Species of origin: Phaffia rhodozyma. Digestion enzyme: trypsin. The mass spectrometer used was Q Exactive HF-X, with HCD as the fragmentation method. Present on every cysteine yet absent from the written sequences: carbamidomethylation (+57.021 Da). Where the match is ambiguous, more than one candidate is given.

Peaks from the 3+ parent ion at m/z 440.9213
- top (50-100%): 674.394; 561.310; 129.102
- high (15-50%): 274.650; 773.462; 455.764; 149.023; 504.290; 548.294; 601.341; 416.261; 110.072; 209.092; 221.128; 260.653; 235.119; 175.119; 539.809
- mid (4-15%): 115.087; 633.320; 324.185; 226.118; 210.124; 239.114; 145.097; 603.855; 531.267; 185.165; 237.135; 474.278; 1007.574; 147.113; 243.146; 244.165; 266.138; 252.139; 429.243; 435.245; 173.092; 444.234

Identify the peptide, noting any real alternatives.
NKAPHVISK(gg)GR
ID confidence: secure, 99%

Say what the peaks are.
674.394 = y5; 561.310 = y4; 274.650 = b5 2+; 773.462 = y6; 455.764 = y7 2+; 504.290 = y8 2+; 548.294 = b5; 110.072 = Imm-H; 235.119 = int PH; 175.119 = y1; 539.809 = y9 2+; 324.185 = b6 2+; 226.118 = b2-NH3; 603.855 = y10 2+; 531.267 = b5-NH3; 237.135 = int HV; 474.278 = y3; 1007.574 = y8; 243.146 = b2; 266.138 = b5-NH3 2+; 435.245 = precursor-NH3 3+

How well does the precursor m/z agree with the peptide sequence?
The theoretical m/z is 440.9213, which gives an error of -0.1 ppm.

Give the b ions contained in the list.
b2, b5 and b6.

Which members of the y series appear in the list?
y1, y3, y4, y5, y6, y7, y8, y9 and y10.

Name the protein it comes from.
60s ribosomal protein l18 (A0A0F7SM17), residues 218 to 228.